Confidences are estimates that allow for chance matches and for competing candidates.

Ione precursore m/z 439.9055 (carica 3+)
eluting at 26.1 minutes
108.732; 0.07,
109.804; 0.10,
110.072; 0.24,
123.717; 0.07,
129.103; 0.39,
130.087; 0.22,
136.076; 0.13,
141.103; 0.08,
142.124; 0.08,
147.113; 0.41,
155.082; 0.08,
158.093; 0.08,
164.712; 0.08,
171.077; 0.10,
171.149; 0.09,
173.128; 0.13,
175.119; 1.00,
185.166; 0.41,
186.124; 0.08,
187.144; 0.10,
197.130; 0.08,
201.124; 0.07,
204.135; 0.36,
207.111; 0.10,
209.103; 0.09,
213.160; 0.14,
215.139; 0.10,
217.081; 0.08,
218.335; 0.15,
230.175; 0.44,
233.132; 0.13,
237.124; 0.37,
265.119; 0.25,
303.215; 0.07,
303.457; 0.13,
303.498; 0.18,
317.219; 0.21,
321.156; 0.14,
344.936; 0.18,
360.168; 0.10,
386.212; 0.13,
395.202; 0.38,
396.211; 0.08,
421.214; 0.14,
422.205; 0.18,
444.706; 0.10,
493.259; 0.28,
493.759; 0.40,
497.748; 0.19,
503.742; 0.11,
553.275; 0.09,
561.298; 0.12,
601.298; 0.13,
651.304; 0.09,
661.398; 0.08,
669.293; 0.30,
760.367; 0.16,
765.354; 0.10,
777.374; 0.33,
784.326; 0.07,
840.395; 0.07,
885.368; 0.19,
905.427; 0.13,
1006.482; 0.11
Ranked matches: {"LVVTQTDEERK": "99%"}
Molecular formula: C55H96N16O21
Monoisotopic mass: 1316.6936 Da
Explained intensity: 23%
Backbone bonds with an ion: 7 of 10
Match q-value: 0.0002
Source protein: RNA-binding protein 4F (Rnp4F, Q9W4D2)
Position in protein: 210-220
Order not shown by the fragments: L1-V2, T6-D7
Fragment ions:
* 147.113 = y1
* 185.166 = a2
* 129.103 = y1-H2O
* 777.374 = y6
* 130.087 = y1-NH3
* 213.160 = b2
* 905.427 = y7
* 561.298 = y4
* 503.742 = y8²⁺
* 1006.482 = y8
* 444.706 = y7-NH3²⁺
* 553.275 = y9²⁺
* 303.215 = y2

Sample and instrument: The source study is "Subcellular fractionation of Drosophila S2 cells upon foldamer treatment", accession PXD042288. Material from Drosophila melanogaster was analysed. Cells were separated with a subcellular protein fractionation kit with an adapted MNase step, then digested by iST with SP3. Peptides were run on nanoLC C18 with a 50-min gradient and DDA on a Q Exactive HF or Orbitrap Exploris 480. Sample details: material: cultured cells; medium: Schneider's Drosophila medium; time: 48 h. The proteins underwent trypsin digestion. MS2 spectra: HCD, acquired on Q Exactive HF.